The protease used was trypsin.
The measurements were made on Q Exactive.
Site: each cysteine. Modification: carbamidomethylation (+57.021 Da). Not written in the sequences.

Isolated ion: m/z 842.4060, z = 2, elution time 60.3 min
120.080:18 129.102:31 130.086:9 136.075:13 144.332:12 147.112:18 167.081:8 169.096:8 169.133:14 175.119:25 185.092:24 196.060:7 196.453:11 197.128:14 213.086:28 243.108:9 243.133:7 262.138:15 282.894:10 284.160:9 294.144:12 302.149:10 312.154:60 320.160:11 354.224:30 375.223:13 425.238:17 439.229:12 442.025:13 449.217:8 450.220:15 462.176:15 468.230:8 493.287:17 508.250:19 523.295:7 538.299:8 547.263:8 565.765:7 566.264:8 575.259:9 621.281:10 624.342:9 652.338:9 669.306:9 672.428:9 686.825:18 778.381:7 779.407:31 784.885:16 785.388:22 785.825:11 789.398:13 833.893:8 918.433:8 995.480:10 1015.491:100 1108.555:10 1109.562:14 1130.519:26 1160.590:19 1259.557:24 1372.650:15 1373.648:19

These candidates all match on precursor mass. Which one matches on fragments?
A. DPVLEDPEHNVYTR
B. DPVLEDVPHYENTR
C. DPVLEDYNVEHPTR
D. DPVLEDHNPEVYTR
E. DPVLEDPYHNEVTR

Selected: A, DPVLEDPEHNVYTR. Count of matched b and y ions: 18 for A, 13 for B, 13 for C, 15 for D and 14 for E.

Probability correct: 99%
Matched peaks:
y8+ 1015.491
b3+ 312.154
b2+ 213.086
y9+ 1130.519
y1+ 175.119
a2+ 185.092
y10+ 1259.557
y13++ M+1 785.388
y11+ M+1 1373.648
y8++ 508.250
y11++ 686.825
b4+ 425.238
y13++ 784.885
y11+ 1372.650
int(PV-CO) 169.133
int(PV) 197.128
y6+ 789.398
imm. Y 136.075
b3-H2O+ 294.144
y3+ 439.229
y10-H2O++ 621.281
y5+ 652.338
a3+ 284.160
b6+ 669.306
y9++ M+1 566.264
y7+ 918.433
y4+ 538.299
precursor-NH3++ 833.893
int(LE) 243.133
y9++ 565.765